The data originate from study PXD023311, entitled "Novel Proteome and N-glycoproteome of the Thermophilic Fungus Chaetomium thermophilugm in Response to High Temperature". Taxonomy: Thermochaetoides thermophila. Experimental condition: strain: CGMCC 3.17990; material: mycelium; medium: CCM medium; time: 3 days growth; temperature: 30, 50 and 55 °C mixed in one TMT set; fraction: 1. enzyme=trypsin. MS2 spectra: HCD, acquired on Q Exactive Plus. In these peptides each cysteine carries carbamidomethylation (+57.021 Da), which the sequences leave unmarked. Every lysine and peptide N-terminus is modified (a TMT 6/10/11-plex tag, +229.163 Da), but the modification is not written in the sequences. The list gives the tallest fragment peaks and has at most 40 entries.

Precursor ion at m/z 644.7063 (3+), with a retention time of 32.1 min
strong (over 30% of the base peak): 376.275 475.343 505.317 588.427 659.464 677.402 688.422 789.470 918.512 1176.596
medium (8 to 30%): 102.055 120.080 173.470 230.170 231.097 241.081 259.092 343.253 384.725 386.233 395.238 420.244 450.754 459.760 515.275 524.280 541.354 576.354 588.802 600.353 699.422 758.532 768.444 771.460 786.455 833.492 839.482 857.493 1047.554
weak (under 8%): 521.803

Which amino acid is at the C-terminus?
Lysine, symbol K.

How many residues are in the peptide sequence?
It contains 15 residues.

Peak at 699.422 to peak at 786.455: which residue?
Between the peaks lies a gap of 87.033, matching serine (S), for which the residue mass is 87.032.

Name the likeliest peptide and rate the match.
VAEAVSALEGVTAEK
Confidence in the match: 0.99

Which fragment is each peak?
102.055 imm. E, 230.170 cleaved tag, 376.275 y1, 505.317 y2, 576.354 y3, 600.353 b4, 677.402 y4, 699.422 b5, 768.444 b6-H2O, 786.455 b6, 833.492 y6, 839.482 b7-H2O, 857.493 b7

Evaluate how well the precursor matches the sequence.
From the calculated m/z, 644.7066, an error of -0.5 ppm follows.